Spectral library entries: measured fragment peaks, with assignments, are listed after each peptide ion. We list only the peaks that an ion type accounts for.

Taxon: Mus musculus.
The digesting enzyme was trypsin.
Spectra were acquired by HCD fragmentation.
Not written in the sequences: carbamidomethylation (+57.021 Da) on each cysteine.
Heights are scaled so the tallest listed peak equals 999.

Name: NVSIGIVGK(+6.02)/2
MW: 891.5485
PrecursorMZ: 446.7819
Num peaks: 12
135.123 262 y1-H2O
136.107 68 y1-NH3
153.133 152 y1
186.124 999 a2
210.154 233 y2
214.119 201 b2
258.145 160 internal-SIG
309.223 354 y3
371.229 108 internal-SIGI
479.329 199 y5
592.413 68 y6
679.444 369 y7
Assignment confidence: near certain

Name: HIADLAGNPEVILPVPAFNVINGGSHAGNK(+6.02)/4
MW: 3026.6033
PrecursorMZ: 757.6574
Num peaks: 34
110.071 117 H immonium
120.081 121 F immonium
141.102 106 internal-PA-CO
169.097 209 internal-PA
169.133 402 internal-PV-CO
197.128 256 internal-PV
199.107 196 internal-PE-CO
223.155 135 a2
227.102 676 internal-PE
251.149 146 b2
316.165 111 internal-PAF
326.170 270 internal-PEV
395.234 103 y4
430.208 213 internal-PAFN
437.214 99 b4
445.229 127 b9++
501.237 242 b10-NH3++
509.750 181 b10++
529.276 198 internal-PAFNV
550.297 122 b5
559.285 113 b11++
621.334 162 b6
678.355 143 b7
733.367 155 y8
736.374 223 y15-NH3++
744.884 999 y15++
792.398 884 b8
842.945 269 y17++
847.409 330 y9
960.493 363 y10
1018.492 303 b10
1117.561 196 b11
1173.605 139 y12
1488.762 212 y15
Assignment confidence: near certain